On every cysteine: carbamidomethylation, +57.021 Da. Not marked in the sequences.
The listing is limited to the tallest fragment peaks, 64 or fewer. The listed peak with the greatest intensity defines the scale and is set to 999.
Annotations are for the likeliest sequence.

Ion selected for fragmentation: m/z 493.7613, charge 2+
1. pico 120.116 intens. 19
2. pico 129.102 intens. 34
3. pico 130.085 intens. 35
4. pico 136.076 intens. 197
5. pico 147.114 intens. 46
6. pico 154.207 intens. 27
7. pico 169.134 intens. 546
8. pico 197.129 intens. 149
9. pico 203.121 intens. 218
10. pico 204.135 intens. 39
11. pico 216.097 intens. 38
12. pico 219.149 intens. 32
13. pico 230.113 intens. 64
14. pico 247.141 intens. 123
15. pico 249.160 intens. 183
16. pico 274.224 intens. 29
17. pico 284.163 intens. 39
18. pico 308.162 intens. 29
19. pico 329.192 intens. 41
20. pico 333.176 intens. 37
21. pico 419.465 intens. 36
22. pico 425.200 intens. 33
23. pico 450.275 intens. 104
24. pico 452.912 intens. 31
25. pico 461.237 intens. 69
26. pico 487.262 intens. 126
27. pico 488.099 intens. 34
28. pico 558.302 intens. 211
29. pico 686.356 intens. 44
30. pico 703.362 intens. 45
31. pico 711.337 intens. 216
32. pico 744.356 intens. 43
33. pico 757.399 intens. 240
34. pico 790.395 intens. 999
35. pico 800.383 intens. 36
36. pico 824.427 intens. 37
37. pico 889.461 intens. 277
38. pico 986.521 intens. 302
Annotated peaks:
- y(1), 147.114
- y(3), 333.176
- y(4), 461.237
- y(6), 703.362
- y(7), 790.395
- y(8), 889.461
- b(2), 197.129
- b(3), 284.163
- y(1)-H2O, 129.102
- y(1)-NH3, 130.085
- a(2), 169.134
- prec, 986.521
Best hit: PVSLEQGEK
Match probability: 0.99
Modified residues: none
Formula: C42H71N11O16
Calculated mass: 985.5080 Da
Precursor error: +0.0 ppm
Explained intensity: 54%
Residues the ladder does not order: L4-E5, G7-E8

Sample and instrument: Species listed for the study: Spodoptera frugiperda and Trichoplusia ni. Sample conditions: strain: High Five; material: cells; extract: tryptic peptides, high pH reversed-phase prefractionated; method: MaxQuant Andromeda peak list, HCD FTMS. Enzymatic digestion was performed using trypsin. Fragments with a clear isotope pattern were recalculated as singly charged ions.